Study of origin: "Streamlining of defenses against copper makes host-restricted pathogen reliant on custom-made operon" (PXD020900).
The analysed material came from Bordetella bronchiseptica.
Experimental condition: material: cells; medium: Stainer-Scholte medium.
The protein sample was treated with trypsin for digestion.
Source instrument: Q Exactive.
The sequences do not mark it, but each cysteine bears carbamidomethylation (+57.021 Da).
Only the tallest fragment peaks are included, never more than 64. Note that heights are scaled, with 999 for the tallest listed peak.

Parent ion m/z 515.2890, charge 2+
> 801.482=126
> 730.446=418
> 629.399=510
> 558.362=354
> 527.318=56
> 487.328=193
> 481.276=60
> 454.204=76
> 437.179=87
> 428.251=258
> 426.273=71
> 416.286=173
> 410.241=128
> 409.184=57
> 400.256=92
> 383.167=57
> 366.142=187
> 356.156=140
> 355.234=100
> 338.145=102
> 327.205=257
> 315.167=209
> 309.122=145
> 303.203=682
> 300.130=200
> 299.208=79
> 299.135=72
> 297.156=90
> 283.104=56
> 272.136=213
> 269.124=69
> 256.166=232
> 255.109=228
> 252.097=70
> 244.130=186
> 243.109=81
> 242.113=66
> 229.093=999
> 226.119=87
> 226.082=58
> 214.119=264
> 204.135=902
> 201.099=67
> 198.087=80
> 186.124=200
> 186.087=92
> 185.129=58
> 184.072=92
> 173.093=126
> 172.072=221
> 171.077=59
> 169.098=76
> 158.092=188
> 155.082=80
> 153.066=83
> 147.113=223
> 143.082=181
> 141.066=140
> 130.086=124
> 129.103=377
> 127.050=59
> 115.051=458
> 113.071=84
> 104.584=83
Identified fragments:
115.051,b2
129.103,y1-H2O
130.086,y1-NH3
143.082,internal AA
147.113,y1
155.082,internal AT-H2O
158.092,internal NA-CO
172.072,internal GN
173.093,internal AT
185.129,internal AL
186.087,internal NA
186.124,y2-H2O
201.099,a3
204.135,y2
214.119,internal AAA
226.119,internal ATA-H2O
229.093,b3
243.109,internal GNA
244.130,internal ATA
256.166,internal AAL
272.136,a4
283.104,b4-NH3
300.130,b4
303.203,y3
315.167,internal ATAA
327.205,internal AAAL
355.234,internal AALV
383.167,b5-H2O
416.286,y4
454.204,b6-H2O
487.328,y5
558.362,y6
629.399,y7
730.446,y8
801.482,y9
Proposed peptides:
1) GGNATAAALVGK - very high, 99%
PTMs: none | Formula: C43H76N14O15 | Precursor mass error: +1.9 ppm | From protein: Large ribosomal subunit protein uL18 (rplR, Q7WRA7) | Organism: Bordetella bronchiseptica | Precursor neutral mass: 1028.563 Da | Order taken from the database: none